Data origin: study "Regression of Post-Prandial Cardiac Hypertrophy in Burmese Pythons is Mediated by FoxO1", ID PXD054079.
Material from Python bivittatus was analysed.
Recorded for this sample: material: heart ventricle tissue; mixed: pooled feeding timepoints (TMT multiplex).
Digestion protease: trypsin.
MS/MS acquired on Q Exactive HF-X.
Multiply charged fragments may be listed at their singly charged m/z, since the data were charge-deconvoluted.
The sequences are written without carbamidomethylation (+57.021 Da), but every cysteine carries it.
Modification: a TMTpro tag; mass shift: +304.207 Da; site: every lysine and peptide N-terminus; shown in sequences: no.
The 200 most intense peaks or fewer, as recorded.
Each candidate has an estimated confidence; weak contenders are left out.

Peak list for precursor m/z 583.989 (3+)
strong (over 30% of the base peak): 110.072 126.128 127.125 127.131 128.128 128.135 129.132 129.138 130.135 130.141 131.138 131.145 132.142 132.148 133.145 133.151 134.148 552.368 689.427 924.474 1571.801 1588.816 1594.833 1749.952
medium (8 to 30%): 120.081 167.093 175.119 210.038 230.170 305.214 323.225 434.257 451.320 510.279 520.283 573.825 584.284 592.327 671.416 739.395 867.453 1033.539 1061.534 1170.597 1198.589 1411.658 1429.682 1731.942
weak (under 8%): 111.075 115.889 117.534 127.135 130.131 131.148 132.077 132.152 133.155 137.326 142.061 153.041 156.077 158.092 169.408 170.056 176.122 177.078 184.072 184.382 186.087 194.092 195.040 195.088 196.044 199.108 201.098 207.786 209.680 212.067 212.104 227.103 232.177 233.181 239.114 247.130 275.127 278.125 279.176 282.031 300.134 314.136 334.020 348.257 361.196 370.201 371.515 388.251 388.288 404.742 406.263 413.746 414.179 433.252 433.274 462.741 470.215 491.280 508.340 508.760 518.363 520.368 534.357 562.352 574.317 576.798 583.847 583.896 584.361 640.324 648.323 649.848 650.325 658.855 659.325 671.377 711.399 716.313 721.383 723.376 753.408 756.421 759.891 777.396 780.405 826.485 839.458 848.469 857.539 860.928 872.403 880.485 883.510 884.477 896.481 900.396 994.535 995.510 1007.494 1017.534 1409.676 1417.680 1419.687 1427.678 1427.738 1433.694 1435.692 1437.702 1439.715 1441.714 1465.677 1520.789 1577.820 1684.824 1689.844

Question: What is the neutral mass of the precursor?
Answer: Subtract 1.00728 from the m/z and multiply the result by 3: 1748.945 Da.

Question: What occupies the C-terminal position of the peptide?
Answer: Lysine (K)

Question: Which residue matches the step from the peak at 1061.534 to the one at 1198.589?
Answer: The gap comes to 137.055. The residue that fits is histidine (H), residue mass 137.059.

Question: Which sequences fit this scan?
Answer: EGTFQGHHTK
Match confidence: secure, 99%

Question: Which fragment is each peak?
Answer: 451.32: y1; 552.37: y2; 689.43: y3; 826.49: y4; 413.75: y4++; 883.51: y5; 658.86: y9++; 434.26: b1; 491.28: b2; 592.33: b3; 739.40: b4; 867.45: b5; 924.47: b6; 1061.53: b7; 1198.59: b8; 650.33: b9++; 534.36: y2-H2O; 671.42: y3-H2O; 404.74: y4-H2O++; 433.25: y5-H2O++; 994.54: y6-NH3; 649.85: y9-H2O++; 574.32: b3-H2O; 721.38: b4-H2O; 406.26: a1; 711.40: a4; 839.46: a5; 896.48: a6; 1033.54: a7; 1170.60: a8; 1749.95: precursor; 158.09: int QG-CO; 167.09: int GH-CO; 186.09: int QG; 195.09: int GH; 239.11: int HT; 247.13: int HH-CO; 275.13: int HH; 470.22: int FQGH; 110.07: H immonium; 120.08: F immonium; 305.21: whole tag; 126.13: tag reporter; 127.13: tag reporter; 127.13: tag reporter; 127.14: tag reporter; 128.13: tag reporter; 128.14: tag reporter; 129.13: tag reporter; 129.14: tag reporter; 130.13: tag reporter; 130.14: tag reporter; 130.14: tag reporter; 131.14: tag reporter; 131.15: tag reporter; 131.15: tag reporter; 132.14: tag reporter; 132.15: tag reporter; 132.15: tag reporter; 133.15: tag reporter; 133.15: tag reporter; 133.16: tag reporter; 134.15: tag reporter; 111.08: H immonium isotope

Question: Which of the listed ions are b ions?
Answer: b1, b2, b3, b4, b5, b6, b7, b8 and b9.

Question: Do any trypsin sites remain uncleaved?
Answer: Missed cleavages: none.

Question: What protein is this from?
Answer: Cytochrome c oxidase subunit 3 (R9UE83), residues 64 to 73.

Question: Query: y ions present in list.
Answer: y1, y2, y3, y4, y5 and y9.